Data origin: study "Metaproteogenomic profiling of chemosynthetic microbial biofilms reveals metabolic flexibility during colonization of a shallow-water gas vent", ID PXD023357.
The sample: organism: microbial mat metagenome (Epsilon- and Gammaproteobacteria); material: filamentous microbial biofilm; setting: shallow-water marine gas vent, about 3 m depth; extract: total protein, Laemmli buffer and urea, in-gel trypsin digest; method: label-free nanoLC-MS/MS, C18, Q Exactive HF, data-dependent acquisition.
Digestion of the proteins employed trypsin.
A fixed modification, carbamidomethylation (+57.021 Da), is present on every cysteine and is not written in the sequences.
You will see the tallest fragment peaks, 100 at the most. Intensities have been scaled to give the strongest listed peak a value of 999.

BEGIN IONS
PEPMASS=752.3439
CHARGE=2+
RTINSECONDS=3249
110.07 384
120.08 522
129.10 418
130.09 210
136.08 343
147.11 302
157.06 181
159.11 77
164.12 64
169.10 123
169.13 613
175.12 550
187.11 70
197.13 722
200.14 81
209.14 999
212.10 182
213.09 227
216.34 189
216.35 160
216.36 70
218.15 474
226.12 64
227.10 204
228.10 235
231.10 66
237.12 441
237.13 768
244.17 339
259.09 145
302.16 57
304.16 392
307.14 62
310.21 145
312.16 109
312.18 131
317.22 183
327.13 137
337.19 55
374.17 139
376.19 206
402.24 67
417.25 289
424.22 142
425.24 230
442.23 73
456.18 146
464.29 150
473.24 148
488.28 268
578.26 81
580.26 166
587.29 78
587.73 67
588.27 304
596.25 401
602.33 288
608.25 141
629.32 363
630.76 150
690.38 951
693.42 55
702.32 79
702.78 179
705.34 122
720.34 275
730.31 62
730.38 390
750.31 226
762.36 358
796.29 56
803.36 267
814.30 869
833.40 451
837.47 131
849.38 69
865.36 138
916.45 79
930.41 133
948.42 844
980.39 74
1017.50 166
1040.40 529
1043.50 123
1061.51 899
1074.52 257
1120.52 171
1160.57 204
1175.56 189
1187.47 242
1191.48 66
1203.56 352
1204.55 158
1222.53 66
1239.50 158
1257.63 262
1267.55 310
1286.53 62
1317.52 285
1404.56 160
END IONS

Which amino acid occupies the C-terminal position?
Lysine [K].

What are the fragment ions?
ion	m/z
imm H	110.07
imm F	120.08
y1-H2O	129.10
y1-NH3	130.09
y1	147.11
y2-H2O	200.14
a2	209.14
y2	218.15
b2	237.13
y3	317.22
int(PEF)	374.17
b8++	456.18
y4	464.29
int(PEFV)	473.24
y6	690.38
p-CH4SO++	720.34
b7-CH4SO	750.31
b7-H2O	796.29
b7	814.30
b9	1040.40
y10	1120.52
b10	1187.47
y11-CH4SO	1203.56
b11-CH4SO	1222.53
y11	1267.55
b11	1286.53

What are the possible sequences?
HVM(ox)EDADPEFVAK
Confidence: confident
Could also be: none